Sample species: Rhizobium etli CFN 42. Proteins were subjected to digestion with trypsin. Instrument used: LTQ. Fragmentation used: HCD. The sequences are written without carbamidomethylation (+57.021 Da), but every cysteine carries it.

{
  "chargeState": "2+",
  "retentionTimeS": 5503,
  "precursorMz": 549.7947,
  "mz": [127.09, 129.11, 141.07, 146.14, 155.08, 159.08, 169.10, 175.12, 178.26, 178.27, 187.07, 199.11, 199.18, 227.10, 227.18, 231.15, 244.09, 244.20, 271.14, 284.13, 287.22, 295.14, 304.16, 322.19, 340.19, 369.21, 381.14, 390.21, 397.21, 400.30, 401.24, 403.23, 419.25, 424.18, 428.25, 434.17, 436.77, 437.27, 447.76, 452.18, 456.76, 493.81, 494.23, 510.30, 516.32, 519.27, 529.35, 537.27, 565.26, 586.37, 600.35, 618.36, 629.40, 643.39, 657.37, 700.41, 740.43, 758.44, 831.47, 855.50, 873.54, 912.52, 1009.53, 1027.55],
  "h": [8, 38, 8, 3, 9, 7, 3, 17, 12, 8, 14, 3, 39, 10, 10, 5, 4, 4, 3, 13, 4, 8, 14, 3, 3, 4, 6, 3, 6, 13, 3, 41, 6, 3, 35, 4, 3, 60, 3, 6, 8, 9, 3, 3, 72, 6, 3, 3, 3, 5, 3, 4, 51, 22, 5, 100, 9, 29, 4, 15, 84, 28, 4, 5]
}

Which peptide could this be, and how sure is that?
ADGPELLVER
Posterior probability: 99%

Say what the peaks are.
[(127.09, "int(GP-CO)"), (155.08, "int(GP)"), (159.08, "a2+"), (175.12, "y1+"), (187.07, "b2+"), (199.11, "int(PE-CO)"), (199.18, "int(LL-CO)"), (227.10, "int(PE)"), (227.18, "int(LL)"), (244.09, "b3+"), (284.13, "int(GPE)"), (304.16, "y2+"), (340.19, "int(PEL)"), (397.21, "int(GPEL)"), (403.23, "y3+"), (419.25, "y7-H2O++"), (428.25, "y7++"), (447.76, "y8-H2O++"), (452.18, "b5-H2O+"), (456.76, "y8++"), (516.32, "y4+"), (565.26, "b6-H2O+"), (629.40, "y5+"), (740.43, "y6-H2O+"), (758.44, "y6+"), (855.50, "y7+"), (912.52, "y8+"), (1009.53, "y9-H2O+"), (1027.55, "y9+")]

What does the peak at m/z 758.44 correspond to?
m/z 758.44: y6+, the last 6 residues (ELLVER), charge 1+.

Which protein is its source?
Hypothetical conserved protein (RHE_CH02234, Q2K822), residues 127 to 136.